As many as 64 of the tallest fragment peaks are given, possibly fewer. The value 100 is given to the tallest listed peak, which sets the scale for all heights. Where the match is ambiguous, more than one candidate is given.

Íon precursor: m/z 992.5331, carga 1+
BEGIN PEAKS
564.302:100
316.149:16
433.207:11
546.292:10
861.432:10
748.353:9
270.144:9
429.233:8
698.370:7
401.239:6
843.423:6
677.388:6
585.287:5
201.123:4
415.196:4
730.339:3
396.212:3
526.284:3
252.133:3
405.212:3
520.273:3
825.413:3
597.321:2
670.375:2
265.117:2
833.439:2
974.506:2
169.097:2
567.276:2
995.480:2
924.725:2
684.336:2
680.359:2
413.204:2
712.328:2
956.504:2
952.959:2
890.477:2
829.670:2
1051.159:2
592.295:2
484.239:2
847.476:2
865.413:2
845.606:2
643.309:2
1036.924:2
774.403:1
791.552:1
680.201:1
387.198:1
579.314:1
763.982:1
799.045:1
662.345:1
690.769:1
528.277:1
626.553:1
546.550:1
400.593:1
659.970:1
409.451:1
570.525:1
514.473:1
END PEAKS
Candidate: SLDIPATYL 99%
Mods: none
Calculated mass: 991.5226 Da
Error: +3.2 ppm
Share of listed intensity explained: 72%
Backbone bonds with an ion: 7 of 8
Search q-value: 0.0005
From protein: RecQ-like DNA helicase BLM (BLM, P54132)
Residues: 729-737
Order not shown by the fragments: S1-L2
Matched peaks:
396.21  y3
564.30  y5
677.39  y6
201.12  b2
316.15  b3
429.23  b4
526.28  b5
597.32  b6
698.37  b7
861.43  b8
546.29  y5-H2O
774.40  y7-H2O
579.31  b6-H2O
680.36  b7-H2O
843.42  b8-H2O
401.24  a4
670.38  a7
833.44  a8
169.10  internal-PA
252.13  internal-PAT-H2O
265.12  internal-TY
270.14  internal-PAT
433.21  internal-PATY

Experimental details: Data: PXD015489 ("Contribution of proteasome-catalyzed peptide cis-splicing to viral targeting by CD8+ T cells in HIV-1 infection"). This one is from Homo sapiens. Experimental condition: strain: C8166; material: T cell line cells; treatment: uninfected; extract: HLA class I-bound peptides (W6/32 immunoprecipitation). Enzyme field: none; sample not digested. The data come from Orbitrap Fusion Lumos.